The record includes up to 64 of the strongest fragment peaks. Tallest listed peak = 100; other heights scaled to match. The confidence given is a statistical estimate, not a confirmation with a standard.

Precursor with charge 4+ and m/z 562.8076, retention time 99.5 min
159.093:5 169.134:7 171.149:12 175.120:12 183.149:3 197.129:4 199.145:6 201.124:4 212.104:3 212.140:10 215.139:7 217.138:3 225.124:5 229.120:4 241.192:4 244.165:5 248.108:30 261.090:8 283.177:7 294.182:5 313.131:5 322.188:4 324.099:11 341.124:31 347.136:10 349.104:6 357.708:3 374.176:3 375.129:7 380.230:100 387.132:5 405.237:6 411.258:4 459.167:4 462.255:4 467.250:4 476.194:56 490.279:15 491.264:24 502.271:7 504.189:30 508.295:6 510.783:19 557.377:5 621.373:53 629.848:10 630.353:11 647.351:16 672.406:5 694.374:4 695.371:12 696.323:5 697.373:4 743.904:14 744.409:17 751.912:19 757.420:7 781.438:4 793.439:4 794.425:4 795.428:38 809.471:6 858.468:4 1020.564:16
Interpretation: [Acetyl]-ISKEELLMEIPNHDALVVR
P(correct): 0.30
Next best: ISK[Acetyl]EELLMEIPNHDALVVR 0.05
Peak assignments (top candidate): 175.120 [y1], 215.139 [a2], 225.124 [b2-H2O], 405.237 [y7^2+], 462.255 [y8^2+], 502.271 [y9-NH3^2+], 510.783 [y9^2+], 557.377 [y5], 672.406 [y6], 697.373 [y12^2+], 809.471 [y7], 1020.564 [y9]

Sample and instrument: The sample under study is from Bombyx mori. Conditions of this sample: material: whole animal; time: pupa, day 3 post-pupation; stage: pupa. Proteins were digested with trypsin. Instrument: Orbitrap Exploris 480 (fragmentation by HCD).